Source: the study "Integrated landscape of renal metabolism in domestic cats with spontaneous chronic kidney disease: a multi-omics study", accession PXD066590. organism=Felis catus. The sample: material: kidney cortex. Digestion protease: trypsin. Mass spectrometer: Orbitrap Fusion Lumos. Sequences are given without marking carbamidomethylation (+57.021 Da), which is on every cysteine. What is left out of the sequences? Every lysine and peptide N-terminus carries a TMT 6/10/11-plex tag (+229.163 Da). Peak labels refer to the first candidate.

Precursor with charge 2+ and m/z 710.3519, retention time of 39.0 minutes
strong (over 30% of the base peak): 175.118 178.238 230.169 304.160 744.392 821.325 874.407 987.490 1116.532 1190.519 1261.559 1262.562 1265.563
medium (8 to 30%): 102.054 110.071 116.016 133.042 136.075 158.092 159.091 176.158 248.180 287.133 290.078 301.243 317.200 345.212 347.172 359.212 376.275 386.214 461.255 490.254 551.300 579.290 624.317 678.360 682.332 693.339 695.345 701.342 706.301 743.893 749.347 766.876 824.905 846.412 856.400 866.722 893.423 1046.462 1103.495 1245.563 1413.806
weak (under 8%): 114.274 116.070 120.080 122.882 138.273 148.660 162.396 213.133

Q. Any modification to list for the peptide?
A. The answer is no.

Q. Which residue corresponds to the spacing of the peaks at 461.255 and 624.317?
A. Peak-to-peak difference 163.062; matches tyrosine (Y), residue mass 163.063.

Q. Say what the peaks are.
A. 102.054 -> imm(E), 136.075 -> imm(Y), 158.092 -> y1-NH3, 175.118 -> y1, 230.169 -> tag ion, 287.133 -> y2-NH3, 304.160 -> y2, 317.200 -> b1, 461.255 -> b3, 624.317 -> b4, 693.339 -> b5-H2O, 701.342 -> precursor-H2O²⁺, 846.412 -> a6, 856.400 -> b6-H2O, 874.407 -> b6, 987.490 -> b7, 1046.462 -> y8, 1103.495 -> y9, 1116.532 -> b8, 1245.563 -> b9

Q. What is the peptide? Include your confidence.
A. SGSYSYLEER (prob. 99%)

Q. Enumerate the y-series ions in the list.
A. y1, y2, y8 and y9.